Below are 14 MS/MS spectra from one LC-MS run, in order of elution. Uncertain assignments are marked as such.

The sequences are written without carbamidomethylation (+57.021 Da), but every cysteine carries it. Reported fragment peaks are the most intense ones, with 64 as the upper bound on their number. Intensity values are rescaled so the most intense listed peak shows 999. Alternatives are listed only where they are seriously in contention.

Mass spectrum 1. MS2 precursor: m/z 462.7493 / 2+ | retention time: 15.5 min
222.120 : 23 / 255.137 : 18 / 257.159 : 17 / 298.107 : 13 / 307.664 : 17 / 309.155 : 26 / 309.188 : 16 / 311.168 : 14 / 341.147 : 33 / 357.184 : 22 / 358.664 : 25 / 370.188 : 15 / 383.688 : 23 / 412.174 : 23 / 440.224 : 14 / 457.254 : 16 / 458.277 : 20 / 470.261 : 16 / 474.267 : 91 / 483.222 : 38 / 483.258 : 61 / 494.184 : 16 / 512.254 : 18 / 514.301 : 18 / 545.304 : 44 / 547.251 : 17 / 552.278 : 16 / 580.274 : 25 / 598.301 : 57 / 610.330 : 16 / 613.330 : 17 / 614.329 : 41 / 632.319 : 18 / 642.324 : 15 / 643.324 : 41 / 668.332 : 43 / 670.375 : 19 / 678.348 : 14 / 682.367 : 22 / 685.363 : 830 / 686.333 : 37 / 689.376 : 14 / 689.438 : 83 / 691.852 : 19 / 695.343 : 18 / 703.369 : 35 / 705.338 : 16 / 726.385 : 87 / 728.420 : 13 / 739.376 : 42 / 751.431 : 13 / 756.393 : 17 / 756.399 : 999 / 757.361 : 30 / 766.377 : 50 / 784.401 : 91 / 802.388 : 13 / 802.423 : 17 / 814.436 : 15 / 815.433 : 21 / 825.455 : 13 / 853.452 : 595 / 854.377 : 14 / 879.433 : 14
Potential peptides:
1. APAAS(-18.01)AEAVR - fairly high, 90%
Marked peaks:
| m/z | ion |
|---|---|
| 257.159 | y2-NH3 |
| 307.664 | y6++ |
| 309.155 | PAAS(-18.01) internal |
| 311.168 | b4 |
| 341.147 | AS(-18.01)AE internal |
| 370.188 | y8-NH3++ |
| 474.267 | y4 |
| 545.304 | y5 |
| 552.278 | a7 |
| 580.274 | b7 |
| 614.329 | y6 |
| 668.332 | y7-NH3 |
| 685.363 | y7 |
| 739.376 | y8-NH3 |
| 756.399 | y8 |
| 853.452 | y9 |

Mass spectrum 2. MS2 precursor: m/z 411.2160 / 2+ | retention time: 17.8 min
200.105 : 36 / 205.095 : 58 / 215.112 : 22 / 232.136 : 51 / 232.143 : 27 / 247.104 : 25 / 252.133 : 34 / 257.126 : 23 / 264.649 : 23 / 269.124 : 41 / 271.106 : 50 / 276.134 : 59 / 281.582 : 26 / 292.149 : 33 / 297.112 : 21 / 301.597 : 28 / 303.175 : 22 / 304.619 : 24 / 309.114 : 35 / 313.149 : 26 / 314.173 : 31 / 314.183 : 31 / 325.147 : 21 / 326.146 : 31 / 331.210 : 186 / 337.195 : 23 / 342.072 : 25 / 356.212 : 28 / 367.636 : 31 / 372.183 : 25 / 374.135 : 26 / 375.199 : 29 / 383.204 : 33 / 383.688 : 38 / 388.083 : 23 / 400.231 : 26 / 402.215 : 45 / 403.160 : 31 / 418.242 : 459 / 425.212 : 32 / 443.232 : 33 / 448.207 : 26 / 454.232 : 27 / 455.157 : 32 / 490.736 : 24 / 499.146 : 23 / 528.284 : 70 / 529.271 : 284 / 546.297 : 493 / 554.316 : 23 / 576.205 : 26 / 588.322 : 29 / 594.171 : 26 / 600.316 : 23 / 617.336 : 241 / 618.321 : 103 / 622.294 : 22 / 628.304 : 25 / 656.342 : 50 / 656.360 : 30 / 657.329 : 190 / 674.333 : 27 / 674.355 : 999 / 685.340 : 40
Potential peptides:
1. FGAQSVGR - high, 99%
Marked peaks:
| m/z | ion |
|---|---|
| 205.095 | b2 |
| 215.112 | y2-NH3 |
| 232.143 | y2 |
| 257.126 | GAQ internal |
| 264.649 | y5-H2O++ |
| 276.134 | b3 |
| 314.183 | y3-NH3 |
| 331.210 | y3 |
| 400.231 | y4-H2O |
| 402.215 | p-H2O++ |
| 418.242 | y4 |
| 528.284 | y5-H2O |
| 529.271 | y5-NH3 |
| 546.297 | y5 |
| 600.316 | y6-NH3 |
| 617.336 | y6 |
| 656.342 | y7-H2O |
| 657.329 | y7-NH3 |
| 674.355 | y7 |

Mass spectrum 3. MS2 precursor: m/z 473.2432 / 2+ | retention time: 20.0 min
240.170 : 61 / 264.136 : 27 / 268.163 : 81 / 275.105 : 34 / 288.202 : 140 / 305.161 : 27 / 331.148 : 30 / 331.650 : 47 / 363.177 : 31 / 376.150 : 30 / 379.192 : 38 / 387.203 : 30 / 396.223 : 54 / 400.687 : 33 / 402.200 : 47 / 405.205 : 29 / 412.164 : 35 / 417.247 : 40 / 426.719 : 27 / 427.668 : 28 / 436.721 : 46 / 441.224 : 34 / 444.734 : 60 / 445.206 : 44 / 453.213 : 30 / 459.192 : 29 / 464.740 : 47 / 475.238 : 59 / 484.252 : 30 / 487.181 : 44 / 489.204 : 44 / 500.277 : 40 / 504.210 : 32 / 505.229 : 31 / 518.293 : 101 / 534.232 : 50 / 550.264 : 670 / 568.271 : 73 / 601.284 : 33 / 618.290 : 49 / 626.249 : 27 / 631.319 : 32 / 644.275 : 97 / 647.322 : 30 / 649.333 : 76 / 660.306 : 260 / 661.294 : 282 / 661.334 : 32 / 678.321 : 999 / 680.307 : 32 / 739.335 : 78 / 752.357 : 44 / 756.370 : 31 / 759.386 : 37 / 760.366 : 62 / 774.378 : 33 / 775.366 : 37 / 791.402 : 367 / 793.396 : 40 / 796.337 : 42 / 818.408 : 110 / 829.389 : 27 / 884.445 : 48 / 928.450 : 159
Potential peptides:
1. GPIQYT(-18.01)ER - low, 60%
2. GPIQYTE(-18.01)R - very low, 25%
3. other - very low, 15%
Positional isomers that this scan does not fully resolve.
Marked peaks (first sequence):
| m/z | ion |
|---|---|
| 240.170 | a3 |
| 268.163 | b3 |
| 331.148 | y5-NH3++ |
| 376.150 | YT(-18.01)E internal |
| 379.192 | b4-NH3 |
| 387.203 | y3 |
| 396.223 | b4 |
| 444.734 | y7++ |
| 504.210 | QYT(-18.01)E internal |
| 550.264 | y4 |
| 660.306 | y5-H2O |
| 661.294 | y5-NH3 |
| 678.321 | y5 |
| 774.378 | y6-NH3 |
| 791.402 | y6 |

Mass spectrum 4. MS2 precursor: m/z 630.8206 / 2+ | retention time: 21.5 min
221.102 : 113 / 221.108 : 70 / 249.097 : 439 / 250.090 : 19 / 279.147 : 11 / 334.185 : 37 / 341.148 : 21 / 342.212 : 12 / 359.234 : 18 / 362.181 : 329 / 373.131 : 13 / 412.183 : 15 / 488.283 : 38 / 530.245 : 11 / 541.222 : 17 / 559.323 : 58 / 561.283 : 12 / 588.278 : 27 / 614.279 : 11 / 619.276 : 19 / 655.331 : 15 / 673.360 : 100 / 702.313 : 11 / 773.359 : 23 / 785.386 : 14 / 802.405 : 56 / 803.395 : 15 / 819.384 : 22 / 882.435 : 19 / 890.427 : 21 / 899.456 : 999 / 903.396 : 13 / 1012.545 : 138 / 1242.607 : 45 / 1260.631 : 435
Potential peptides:
1. (-18.01)-EHLPENAEIAR - medium, 70%
2. other - very low, 30%
Marked peaks:
| m/z | ion |
|---|---|
| 221.102 | a2 |
| 249.097 | b2 |
| 334.185 | a3 |
| 341.148 | PEN internal |
| 342.212 | y3-NH3 |
| 359.234 | y3 |
| 362.181 | b3 |
| 412.183 | PENA internal |
| 488.283 | y4 |
| 541.222 | PENAE internal |
| 559.323 | y5 |
| 588.278 | b5 |
| 673.360 | y6 |
| 702.313 | b6 |
| 773.359 | b7 |
| 785.386 | y7-NH3 |
| 802.405 | y7 |
| 882.435 | y8-NH3 |
| 899.456 | y8 |
| 1012.545 | y9 |
| 1260.631 | p |

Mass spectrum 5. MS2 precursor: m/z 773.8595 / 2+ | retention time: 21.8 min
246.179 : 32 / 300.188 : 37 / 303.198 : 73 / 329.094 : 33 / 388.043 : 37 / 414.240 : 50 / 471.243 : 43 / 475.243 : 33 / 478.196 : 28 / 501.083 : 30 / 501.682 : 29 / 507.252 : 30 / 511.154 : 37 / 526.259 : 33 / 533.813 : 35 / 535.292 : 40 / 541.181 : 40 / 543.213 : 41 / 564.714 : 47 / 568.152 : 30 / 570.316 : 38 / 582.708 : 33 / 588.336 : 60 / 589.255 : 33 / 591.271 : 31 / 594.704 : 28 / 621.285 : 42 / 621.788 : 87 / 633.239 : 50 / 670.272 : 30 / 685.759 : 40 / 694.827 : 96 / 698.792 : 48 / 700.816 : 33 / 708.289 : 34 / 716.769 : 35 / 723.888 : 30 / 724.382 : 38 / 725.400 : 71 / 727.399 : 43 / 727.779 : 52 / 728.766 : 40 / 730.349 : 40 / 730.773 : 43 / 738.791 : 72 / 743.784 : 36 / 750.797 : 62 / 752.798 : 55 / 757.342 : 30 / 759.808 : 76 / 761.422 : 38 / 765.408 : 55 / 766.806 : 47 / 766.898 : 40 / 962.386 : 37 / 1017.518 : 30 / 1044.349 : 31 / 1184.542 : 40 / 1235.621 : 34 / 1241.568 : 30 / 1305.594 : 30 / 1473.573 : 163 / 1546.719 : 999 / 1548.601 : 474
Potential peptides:
1. SAFGDTNQ(+0.98)HGVEGVK - low, 60%
2. SAFGDTN(+0.98)QHGVEGVK - very low, 35%
Positional isomers that this scan does not fully resolve.
Marked peaks (first sequence):
| m/z | ion |
|---|---|
| 246.179 | y2 |
| 303.198 | y3 |
| 414.240 | y4-H2O |
| 478.196 | b5 |
| 526.259 | y10-H2O++ |
| 570.316 | y6-H2O |
| 588.336 | y6 |
| 621.285 | y12++ |
| 694.827 | y13++ |
| 700.816 | b14++ |
| 725.400 | y7 |
| 730.349 | y14++ |
| 1184.542 | y11 |
| 1241.568 | y12 |
| 1546.719 | p |

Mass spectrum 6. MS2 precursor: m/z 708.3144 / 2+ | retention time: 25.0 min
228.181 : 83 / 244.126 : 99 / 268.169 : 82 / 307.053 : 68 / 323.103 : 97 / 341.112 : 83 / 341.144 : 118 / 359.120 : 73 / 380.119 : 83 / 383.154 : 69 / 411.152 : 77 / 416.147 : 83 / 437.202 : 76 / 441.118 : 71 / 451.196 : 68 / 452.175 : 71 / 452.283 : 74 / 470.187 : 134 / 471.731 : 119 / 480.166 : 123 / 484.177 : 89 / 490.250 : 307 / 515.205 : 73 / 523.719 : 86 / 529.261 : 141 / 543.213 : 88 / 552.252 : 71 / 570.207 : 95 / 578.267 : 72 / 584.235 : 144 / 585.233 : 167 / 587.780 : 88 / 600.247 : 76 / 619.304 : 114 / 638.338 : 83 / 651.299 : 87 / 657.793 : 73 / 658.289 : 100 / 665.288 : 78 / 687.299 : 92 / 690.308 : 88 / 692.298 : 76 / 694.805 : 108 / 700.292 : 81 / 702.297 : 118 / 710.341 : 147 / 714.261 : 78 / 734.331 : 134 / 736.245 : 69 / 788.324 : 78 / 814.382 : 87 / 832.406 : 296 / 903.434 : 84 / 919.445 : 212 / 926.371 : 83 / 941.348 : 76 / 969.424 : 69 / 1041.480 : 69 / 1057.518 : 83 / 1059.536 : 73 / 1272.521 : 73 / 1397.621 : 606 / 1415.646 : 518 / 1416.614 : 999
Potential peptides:
1. NED(-18.01)GVSVNEDDLK - very low, 20%
2. NEDGVS(-18.01)VNEDDLK - very low, 15%
3. NE(-18.01)DGVSVNEDDLK - very low, 15%
4. other - low, 50%
Positional isomers that this scan does not fully resolve.
Marked peaks (first sequence):
| m/z | ion |
|---|---|
| 323.103 | b3-H2O |
| 341.112 | b3 |
| 359.120 | NED internal |
| 380.119 | b4-H2O |
| 480.166 | b5-NH3 |
| 490.250 | y4 |
| 529.261 | y10-H2O++ |
| 578.267 | y11-NH3++ |
| 584.235 | b6 |
| 619.304 | y5 |
| 651.299 | y12++ |
| 665.288 | b7-H2O |
| 814.382 | y7-H2O |
| 832.406 | y7 |
| 919.445 | y8 |
| 926.371 | b9 |
| 1057.518 | y10-H2O |

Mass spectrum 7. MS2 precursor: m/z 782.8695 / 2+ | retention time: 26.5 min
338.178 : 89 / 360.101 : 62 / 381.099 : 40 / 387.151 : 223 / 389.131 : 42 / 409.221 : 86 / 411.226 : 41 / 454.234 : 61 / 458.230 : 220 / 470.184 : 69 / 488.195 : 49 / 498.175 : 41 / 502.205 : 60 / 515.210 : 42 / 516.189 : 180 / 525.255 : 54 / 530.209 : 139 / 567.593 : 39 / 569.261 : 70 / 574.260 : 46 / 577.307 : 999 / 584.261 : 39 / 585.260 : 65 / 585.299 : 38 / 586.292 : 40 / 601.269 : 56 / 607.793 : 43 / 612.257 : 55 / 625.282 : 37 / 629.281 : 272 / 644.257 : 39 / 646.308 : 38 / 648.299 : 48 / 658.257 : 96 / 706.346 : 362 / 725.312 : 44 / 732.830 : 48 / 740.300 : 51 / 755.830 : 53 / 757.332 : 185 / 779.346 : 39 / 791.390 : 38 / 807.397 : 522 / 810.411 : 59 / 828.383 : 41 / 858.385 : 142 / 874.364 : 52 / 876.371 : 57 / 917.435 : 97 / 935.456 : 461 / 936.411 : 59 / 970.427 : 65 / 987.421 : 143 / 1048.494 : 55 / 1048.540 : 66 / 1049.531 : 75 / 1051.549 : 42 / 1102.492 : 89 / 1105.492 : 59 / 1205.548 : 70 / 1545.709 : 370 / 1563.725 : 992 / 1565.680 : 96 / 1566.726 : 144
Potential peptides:
1. VGDDELQTEPAAYR with an M+1 precursor - high, 99%
Marked peaks:
| m/z | ion |
|---|---|
| 338.178 | y2 |
| 360.101 | DDE internal |
| 387.151 | b4 |
| 409.221 | y3 |
| 488.195 | a5 |
| 498.175 | b5-H2O |
| 516.189 | b5 |
| 577.307 | y5 |
| 629.281 | b6 |
| 706.346 | y6 |
| 732.830 | y13++ |
| 740.300 | b7-NH3 |
| 757.332 | b7 |
| 807.397 | y7 |
| 858.385 | b8 |
| 917.435 | y8-H2O |
| 935.456 | y8 |
| 987.421 | b9 |
| 1048.540 | y9 |
| 1563.725 | p |

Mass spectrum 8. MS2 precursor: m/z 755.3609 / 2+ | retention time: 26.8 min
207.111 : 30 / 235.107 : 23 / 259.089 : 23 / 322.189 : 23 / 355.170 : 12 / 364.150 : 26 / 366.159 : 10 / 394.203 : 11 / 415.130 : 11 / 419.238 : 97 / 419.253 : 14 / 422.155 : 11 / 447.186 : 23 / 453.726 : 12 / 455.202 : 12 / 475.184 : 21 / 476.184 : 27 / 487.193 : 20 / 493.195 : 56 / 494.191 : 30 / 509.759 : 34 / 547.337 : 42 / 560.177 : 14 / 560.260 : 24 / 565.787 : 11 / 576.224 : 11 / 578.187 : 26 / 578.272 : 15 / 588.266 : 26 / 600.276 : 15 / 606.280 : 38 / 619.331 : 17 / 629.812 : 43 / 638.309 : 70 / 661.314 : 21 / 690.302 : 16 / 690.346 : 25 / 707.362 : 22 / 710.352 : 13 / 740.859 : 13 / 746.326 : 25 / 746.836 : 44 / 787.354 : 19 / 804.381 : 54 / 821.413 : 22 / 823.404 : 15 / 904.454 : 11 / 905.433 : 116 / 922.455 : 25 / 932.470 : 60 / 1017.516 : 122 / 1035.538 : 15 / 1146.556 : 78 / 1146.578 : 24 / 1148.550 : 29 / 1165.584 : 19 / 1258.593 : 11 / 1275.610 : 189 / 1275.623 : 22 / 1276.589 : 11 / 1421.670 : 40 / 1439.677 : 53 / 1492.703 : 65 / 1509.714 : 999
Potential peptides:
1. AYEEIT(-18.01)NCKPFR - low, 45%
2. AYEE(-18.01)ITNCKPFR - very low, 15%
3. other - low, 40%
Positional isomers that this scan does not fully resolve.
Marked peaks (first sequence):
| m/z | ion |
|---|---|
| 207.111 | a2 |
| 235.107 | b2 |
| 322.189 | y2 |
| 364.150 | b3 |
| 419.238 | y3 |
| 422.155 | YEE internal |
| 475.184 | b4-H2O |
| 493.195 | b4 |
| 547.337 | y4 |
| 588.266 | b5-H2O |
| 606.280 | b5 |
| 638.309 | y10++ |
| 690.346 | y5-NH3 |
| 707.362 | y5 |
| 746.836 | p-NH3++ |
| 804.381 | y6-NH3 |
| 821.413 | y6 |
| 904.454 | y7 |
| 1017.516 | y8 |
| 1146.578 | y9 |
| 1258.593 | y10-NH3 |
| 1275.610 | y10 |
| 1421.670 | y11-NH3 |
| 1509.714 | p |

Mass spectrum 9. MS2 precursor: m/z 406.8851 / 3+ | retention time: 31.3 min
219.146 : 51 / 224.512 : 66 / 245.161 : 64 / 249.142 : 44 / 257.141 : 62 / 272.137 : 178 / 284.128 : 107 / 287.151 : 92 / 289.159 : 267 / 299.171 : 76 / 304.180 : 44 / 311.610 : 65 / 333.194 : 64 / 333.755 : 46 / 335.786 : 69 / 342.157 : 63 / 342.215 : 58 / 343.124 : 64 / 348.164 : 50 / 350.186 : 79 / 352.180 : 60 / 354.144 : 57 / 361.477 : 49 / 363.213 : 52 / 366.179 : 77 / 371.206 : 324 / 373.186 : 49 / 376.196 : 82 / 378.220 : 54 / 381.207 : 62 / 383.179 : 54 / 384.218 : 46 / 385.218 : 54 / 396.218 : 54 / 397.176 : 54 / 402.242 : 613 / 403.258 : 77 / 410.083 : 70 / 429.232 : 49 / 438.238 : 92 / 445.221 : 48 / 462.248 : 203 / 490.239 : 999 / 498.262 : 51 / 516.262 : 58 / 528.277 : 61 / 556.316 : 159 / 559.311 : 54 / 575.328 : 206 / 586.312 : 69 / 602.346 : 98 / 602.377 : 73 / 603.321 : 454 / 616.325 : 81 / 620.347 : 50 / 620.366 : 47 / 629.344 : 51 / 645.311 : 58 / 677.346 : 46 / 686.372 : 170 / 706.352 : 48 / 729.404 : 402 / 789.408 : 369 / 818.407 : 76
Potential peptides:
1. FRGELT(-18.01)MLGGR - fairly high, 85%
2. other - very low, 15%
Marked peaks:
| m/z | ion |
|---|---|
| 272.137 | y3-NH3 |
| 287.151 | b2-NH3 |
| 289.159 | y3 |
| 304.180 | b2 |
| 385.218 | y4-NH3 |
| 402.242 | y4 |
| 490.239 | b4 |
| 516.262 | y5-NH3 |
| 575.328 | a5 |
| 603.321 | b5 |
| 616.325 | y6 |
| 686.372 | b6 |
| 729.404 | y7 |

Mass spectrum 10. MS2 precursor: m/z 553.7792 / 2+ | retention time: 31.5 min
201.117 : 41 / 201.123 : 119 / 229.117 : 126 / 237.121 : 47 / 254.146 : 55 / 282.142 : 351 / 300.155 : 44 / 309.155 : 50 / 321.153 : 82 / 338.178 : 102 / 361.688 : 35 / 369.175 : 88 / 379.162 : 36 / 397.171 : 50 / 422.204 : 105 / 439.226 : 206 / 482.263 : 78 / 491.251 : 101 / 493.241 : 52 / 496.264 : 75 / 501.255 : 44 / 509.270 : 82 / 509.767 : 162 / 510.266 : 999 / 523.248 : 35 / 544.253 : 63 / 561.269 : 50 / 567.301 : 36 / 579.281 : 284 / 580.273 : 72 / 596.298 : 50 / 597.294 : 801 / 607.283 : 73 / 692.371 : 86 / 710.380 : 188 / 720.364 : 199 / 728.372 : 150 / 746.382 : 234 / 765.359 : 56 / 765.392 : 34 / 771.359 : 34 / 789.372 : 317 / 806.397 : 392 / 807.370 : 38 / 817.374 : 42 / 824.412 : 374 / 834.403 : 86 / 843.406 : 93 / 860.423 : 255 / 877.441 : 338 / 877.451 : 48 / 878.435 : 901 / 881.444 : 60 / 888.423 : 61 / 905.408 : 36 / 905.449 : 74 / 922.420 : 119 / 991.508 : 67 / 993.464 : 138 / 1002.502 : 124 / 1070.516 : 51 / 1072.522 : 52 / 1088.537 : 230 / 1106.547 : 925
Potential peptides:
1. DLAN(-17.03)LSATYR - medium, 70%
2. other - very low, 30%
Marked peaks:
| m/z | ion |
|---|---|
| 201.123 | a2 |
| 229.117 | b2 |
| 282.142 | b3-H2O |
| 300.155 | b3 |
| 321.153 | y2-NH3 |
| 338.178 | y2 |
| 369.175 | a4 |
| 379.162 | b4-H2O |
| 397.171 | b4 |
| 422.204 | y3-NH3 |
| 439.226 | y3 |
| 493.241 | y4-NH3 |
| 496.264 | y9++ |
| 510.266 | y4 |
| 579.281 | b6-H2O |
| 580.273 | y5-NH3 |
| 692.371 | y6-H2O |
| 710.380 | y6 |
| 860.423 | y8-H2O |
| 878.435 | y8 |
| 991.508 | y9 |
| 1106.547 | p |

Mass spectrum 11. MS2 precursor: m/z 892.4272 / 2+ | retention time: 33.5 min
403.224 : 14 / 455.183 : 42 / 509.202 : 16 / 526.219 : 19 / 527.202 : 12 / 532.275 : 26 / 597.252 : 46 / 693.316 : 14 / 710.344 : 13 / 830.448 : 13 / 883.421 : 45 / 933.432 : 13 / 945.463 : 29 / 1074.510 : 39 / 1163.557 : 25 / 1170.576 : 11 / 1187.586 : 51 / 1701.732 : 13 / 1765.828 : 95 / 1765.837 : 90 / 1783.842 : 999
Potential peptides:
1. QT(-18.01)QDAALEDNALEIDR - low, 55%
2. QTQD(-18.01)AALEDNALEIDR - very low, 30%
3. other - very low, 15%
Positional isomers that this scan does not fully resolve.
Marked peaks (first sequence):
| m/z | ion |
|---|---|
| 403.224 | y3 |
| 455.183 | b4 |
| 509.202 | b5-NH3 |
| 526.219 | b5 |
| 532.275 | y4 |
| 597.252 | b6 |
| 693.316 | b7-NH3 |
| 710.344 | b7 |
| 830.448 | y7 |
| 883.421 | p-H2O++ |
| 945.463 | y8 |
| 1074.510 | y9 |
| 1170.576 | y10-NH3 |
| 1187.586 | y10 |
| 1783.842 | p |

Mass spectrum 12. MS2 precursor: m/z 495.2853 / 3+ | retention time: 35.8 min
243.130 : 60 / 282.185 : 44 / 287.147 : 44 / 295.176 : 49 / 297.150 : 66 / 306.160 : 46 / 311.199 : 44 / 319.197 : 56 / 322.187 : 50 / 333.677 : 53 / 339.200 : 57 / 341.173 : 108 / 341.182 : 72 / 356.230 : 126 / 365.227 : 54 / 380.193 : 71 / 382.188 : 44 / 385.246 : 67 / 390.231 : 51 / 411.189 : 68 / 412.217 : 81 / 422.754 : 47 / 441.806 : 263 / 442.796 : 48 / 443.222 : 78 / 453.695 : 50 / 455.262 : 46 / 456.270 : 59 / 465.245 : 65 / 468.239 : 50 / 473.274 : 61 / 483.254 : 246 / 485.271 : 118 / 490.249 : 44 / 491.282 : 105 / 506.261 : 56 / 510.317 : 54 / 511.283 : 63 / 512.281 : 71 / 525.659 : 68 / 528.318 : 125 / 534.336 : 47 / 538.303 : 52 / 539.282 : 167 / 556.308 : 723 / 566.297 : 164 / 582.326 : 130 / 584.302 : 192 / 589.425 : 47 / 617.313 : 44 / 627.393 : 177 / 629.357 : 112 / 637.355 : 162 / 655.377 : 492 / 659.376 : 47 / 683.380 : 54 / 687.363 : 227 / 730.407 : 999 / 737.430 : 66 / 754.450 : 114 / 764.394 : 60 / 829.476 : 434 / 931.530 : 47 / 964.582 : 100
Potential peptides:
1. KNLEAVVASVT(-18.01)AATK - low, 50%
2. KNLEAVVAS(-18.01)VTAATK - low, 40%
3. other - very low, 10%
Positional isomers that this scan does not fully resolve.
Marked peaks (first sequence):
| m/z | ion |
|---|---|
| 319.197 | y3 |
| 339.200 | b3-NH3 |
| 341.182 | ASVT(-18.01) internal |
| 356.230 | b3 |
| 390.231 | y4 |
| 455.262 | y5-H2O |
| 473.274 | y5 |
| 485.271 | b4 |
| 538.303 | b5-H2O |
| 539.282 | b5-NH3 |
| 556.308 | b5 |
| 655.377 | b6 |
| 659.376 | y7 |
| 730.407 | y8 |
| 754.450 | b7 |
| 829.476 | y9 |

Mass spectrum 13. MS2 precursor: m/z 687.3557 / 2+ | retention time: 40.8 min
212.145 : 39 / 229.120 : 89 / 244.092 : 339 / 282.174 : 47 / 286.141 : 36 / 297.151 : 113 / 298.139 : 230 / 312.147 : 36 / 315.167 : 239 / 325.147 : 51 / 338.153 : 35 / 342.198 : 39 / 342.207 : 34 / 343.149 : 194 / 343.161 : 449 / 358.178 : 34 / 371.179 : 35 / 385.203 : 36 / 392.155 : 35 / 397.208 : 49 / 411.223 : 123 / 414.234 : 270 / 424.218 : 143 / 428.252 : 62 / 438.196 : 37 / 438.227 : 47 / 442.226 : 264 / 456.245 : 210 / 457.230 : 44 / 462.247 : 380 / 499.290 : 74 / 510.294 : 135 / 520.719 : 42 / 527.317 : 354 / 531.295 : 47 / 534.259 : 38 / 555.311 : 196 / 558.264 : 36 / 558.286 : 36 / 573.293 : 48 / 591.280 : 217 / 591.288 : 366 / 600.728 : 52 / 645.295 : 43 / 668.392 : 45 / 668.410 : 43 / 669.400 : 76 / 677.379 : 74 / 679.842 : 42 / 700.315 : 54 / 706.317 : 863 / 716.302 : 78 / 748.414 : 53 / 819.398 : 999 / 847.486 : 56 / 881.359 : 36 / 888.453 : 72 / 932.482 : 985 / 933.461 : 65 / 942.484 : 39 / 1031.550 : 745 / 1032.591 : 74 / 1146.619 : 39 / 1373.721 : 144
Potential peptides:
1. GGEVVLIDEFT(-18.01)GR - fairly high, 85%
2. other - very low, 15%
Marked peaks:
| m/z | ion |
|---|---|
| 229.120 | EV internal |
| 244.092 | b3 |
| 286.141 | GEV internal |
| 315.167 | a4 |
| 325.147 | b4-H2O |
| 343.161 | b4 |
| 414.234 | a5 |
| 424.218 | b5-H2O |
| 442.226 | b5 |
| 462.247 | y4 |
| 527.317 | a6 |
| 555.311 | b6 |
| 591.288 | y5 |
| 668.392 | b7 |
| 706.317 | y6 |
| 819.398 | y7 |
| 932.482 | y8 |
| 1031.550 | y9 |

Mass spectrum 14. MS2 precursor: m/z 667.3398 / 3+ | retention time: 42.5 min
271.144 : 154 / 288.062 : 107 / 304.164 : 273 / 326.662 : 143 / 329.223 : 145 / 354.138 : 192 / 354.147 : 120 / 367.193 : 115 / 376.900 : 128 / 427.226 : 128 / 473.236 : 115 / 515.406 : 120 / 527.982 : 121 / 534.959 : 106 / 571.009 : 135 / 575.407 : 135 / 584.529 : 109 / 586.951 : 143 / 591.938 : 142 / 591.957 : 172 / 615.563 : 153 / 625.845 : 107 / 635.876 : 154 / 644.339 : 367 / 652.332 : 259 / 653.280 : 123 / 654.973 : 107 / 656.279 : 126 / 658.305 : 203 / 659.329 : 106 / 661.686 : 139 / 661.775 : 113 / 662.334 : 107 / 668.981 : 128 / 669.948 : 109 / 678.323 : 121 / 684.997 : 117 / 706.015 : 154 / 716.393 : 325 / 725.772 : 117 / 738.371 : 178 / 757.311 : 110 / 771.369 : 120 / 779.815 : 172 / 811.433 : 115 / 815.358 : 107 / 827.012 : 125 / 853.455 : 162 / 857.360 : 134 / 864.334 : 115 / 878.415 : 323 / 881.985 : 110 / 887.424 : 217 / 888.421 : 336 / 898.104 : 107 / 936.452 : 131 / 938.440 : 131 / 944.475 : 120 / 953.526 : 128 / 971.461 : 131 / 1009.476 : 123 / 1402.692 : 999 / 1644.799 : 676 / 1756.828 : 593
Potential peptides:
1. LLENGAN(+0.98)TSFVHALLDER - low, 50%
2. LLEN(+0.98)GANTSFVHALLDER - very low, 30%
3. other - very low, 20%
Positional isomers that this scan does not fully resolve.
Marked peaks (first sequence):
| m/z | ion |
|---|---|
| 304.164 | y2 |
| 427.226 | y7++ |
| 644.339 | y11++ |
| 678.323 | b13++ |
| 716.393 | y6 |
| 853.455 | y7 |
| 878.415 | y16-H2O++ |
| 887.424 | y16++ |
| 1402.692 | y12 |
| 1644.799 | y15 |
| 1756.828 | y16-NH3 |

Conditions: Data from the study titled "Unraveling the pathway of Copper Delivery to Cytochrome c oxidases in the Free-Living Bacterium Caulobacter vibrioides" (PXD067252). The origin of the sample is Caulobacter vibrioides NA1000. Experimental condition: strain: NA1000; material: whole cells. The peptides result from digestion with trypsin. Source instrument: timsTOF Pro.